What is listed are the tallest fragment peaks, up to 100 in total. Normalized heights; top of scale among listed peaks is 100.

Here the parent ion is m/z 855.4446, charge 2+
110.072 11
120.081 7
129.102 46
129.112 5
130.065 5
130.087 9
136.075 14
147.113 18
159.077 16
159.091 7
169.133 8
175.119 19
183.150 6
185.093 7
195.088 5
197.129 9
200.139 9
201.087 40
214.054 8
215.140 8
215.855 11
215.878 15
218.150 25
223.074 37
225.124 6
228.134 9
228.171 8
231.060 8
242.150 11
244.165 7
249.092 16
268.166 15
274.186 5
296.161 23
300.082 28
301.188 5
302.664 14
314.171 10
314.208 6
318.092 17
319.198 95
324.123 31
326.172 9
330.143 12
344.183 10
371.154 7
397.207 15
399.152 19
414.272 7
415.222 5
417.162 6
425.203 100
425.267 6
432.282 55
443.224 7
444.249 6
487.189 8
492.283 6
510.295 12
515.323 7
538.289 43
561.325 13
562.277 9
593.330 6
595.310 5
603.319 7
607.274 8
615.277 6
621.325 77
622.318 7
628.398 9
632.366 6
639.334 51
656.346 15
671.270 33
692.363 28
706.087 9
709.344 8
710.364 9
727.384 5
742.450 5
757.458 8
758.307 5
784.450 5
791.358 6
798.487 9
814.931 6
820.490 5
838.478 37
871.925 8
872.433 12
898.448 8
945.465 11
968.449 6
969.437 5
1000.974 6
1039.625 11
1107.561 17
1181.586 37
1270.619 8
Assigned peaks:
136.075: immonium Y
159.077: y2-CH4SO
223.074: y2
228.171: b2
324.123: y3
487.189: y4
515.323: b5
607.274: y6-CH4SO
628.398: b6
671.270: y6
742.450: b7
758.307: y7
791.358: y8-CH4SO
968.449: y9
1039.625: b10
Candidates: {"VKSTVINLPSPSYTM[Oxidation]G": "probable, 90%"}
Modified residues: oxidation on M15
Chemical formula: C75H124N18O25S
Theoretical neutral mass: 1708.8706 Da
Precursor mass error: +2.4 ppm
Matched intensity: 13%
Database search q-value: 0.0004
Source protein: NADP-dependent glyceraldehyde-3-phosphate dehydrogenase (LOC100834031, A0A0Q3IDB3)
Measured neutral mass: 1708.875 Da

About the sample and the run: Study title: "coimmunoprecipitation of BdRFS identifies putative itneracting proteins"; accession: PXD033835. Origin (species): Brachypodium distachyon. Digestion protease: trypsin. Run on Q Exactive HF, fragmented with HCD.